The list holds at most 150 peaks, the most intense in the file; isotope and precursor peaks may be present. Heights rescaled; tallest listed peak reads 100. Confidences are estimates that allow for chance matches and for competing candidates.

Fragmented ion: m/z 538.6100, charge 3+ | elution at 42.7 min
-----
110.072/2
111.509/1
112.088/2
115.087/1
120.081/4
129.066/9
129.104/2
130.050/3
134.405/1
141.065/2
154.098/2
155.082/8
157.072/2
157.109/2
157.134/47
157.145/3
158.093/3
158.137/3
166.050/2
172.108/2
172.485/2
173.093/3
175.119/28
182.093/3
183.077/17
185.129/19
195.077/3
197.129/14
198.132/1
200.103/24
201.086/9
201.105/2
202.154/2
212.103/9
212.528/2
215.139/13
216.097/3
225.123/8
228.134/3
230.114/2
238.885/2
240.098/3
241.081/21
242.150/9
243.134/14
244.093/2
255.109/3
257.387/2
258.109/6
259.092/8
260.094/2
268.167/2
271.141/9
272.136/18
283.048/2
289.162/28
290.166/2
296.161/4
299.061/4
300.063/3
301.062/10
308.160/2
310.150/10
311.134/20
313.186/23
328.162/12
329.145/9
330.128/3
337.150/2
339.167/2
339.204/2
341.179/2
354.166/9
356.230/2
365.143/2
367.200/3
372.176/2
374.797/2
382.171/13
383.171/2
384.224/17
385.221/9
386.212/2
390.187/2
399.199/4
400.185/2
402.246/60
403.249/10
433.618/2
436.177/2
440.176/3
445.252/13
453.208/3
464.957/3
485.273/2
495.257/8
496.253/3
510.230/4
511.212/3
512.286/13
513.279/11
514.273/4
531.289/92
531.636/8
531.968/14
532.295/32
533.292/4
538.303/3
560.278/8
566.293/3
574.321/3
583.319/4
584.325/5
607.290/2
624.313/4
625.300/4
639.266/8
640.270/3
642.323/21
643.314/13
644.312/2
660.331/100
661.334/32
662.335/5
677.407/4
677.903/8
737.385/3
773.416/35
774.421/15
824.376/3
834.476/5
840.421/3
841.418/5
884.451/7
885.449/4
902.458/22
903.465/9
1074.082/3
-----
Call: ALQAQAQ(+0.98)ELEELNR
Match confidence: probable
Other candidates: none in contention
Elemental formula: C67H112N20O26
Mass error: +1.6 ppm
Species: Homo sapiens
Residues whose order the peaks leave open: A1-L2
Identified fragments:
- immonium R-NH3, 112.088
- y1-H2O, 157.109
- a2, 157.134
- y1-NH3, 158.093
- a2 isotope, 158.137
- int QA-CO, 172.108
- int AQ(+0.98)-CO, 173.093
- y1, 175.119
- b2, 185.129
- int QA, 200.103
- int AQ(+0.98), 201.086
- int QA isotope, 201.105
- int EL-CO, 215.139
- int EL-H2O, 225.123
- int LN, 228.134
- int Q(+0.98)E-H2O, 241.081
- int LQ, 242.150
- int EL, 243.134
- int Q(+0.98)E, 259.092
- int Q(+0.98)E isotope, 260.094
- int AQA, 271.141
- y2-NH3, 272.136
- y2, 289.162
- y2 isotope, 290.166
- b3-NH3, 296.161
- b3, 313.186
- int QAQ, 328.162
- int QAQ(+0.98), 329.145
- int AQ(+0.98)E, 330.128
- int Q(+0.98)EL-H2O, 354.166
- a4, 356.230
- b4-NH3, 367.200
- int Q(+0.98)EL, 372.176
- b4, 384.224
- y3-NH3, 385.221
- int QAQA, 399.199
- int AQAQ(+0.98), 400.185
- y3, 402.246
- y3 isotope, 403.249
- b5-NH3, 495.257
- b5, 512.286
- y4-H2O, 513.279
- y4, 531.289
- y4 isotope, 532.295
- b6-NH3, 566.293
- b6, 583.319
- y10-NH3²⁺, 607.290
- y5-H2O, 642.323
- y5, 660.331
- y5 isotope, 661.334
- y5 2nd isotope, 662.335
- y6, 773.416
- y6 isotope, 774.421
- b8-NH3, 824.376
- y7-H2O, 884.451
- y7-H2O isotope, 885.449
- y7, 902.458
- y7 isotope, 903.465

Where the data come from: Sample origin: Homo sapiens. Protein cleavage by trypsin. Fragmentation type: HCD.